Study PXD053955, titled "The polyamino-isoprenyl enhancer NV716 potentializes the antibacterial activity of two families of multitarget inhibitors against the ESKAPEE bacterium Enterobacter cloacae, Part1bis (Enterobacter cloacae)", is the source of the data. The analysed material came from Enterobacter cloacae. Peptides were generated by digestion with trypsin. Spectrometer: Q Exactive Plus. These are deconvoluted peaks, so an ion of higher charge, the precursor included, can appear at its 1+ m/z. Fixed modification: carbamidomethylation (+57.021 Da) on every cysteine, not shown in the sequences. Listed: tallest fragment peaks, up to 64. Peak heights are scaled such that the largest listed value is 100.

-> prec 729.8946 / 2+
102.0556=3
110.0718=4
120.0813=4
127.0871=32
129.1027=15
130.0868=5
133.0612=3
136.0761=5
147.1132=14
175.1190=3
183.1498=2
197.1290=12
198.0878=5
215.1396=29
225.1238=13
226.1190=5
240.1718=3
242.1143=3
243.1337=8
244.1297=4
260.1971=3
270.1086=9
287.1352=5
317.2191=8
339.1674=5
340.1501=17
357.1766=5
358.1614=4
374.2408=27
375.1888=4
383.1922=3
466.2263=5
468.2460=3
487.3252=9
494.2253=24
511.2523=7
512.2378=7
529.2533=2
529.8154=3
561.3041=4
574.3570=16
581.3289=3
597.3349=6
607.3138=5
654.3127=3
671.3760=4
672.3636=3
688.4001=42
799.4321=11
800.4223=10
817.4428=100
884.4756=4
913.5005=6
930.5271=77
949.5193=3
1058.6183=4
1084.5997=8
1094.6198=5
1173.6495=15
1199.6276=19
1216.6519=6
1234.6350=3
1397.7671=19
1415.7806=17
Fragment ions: 147.1132 -> y1 +K | 260.1971 -> y2 +I | 317.2191 -> y3 +G | 374.2408 -> y4 +G | 487.3252 -> y5 +L | 574.3570 -> y6 +S | 688.4001 -> y7 +N | 817.4428 -> y8 +E | 930.5271 -> y9 +L | 1216.6519 -> y11 +DK(carb) | 243.1337 -> b2 +EL | 358.1614 -> b3 +D | 129.1027 -> y1-H2O | 130.0868 -> y1-NH3 | 671.3760 -> y7-NH3 | 799.4321 -> y8-H2O | 800.4223 -> y8-NH3 | 913.5005 -> y9-NH3 | 1084.5997 -> y10-NH3 | 1199.6276 -> y11-NH3 | 225.1238 -> b2-H2O | 340.1501 -> b3-H2O | 511.2523 -> b4-H2O | 512.2378 -> b4-NH3 | 102.0556 -> a1 | 215.1396 -> a2 | 287.1352 -> internal DK(carb) | 339.1674 -> internal LEN-H2O | 357.1766 -> internal LEN
Ranking:
  ELDK(carb)LENSLGGIK 90%
Modified residues: carbamylation on K4
Elemental formula: C62H107N17O23
Error: +1.4 ppm
Matched intensity: 68%
Cleavages seen: 11 of 12
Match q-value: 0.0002
Source protein: Small ribosomal subunit protein uS2 (rpsB, A0A176X538)
Position in protein: 140-152
Species: Enterobacter cloacae
Neutral mass: 1457.775 Da
Order taken from the database: E1-L2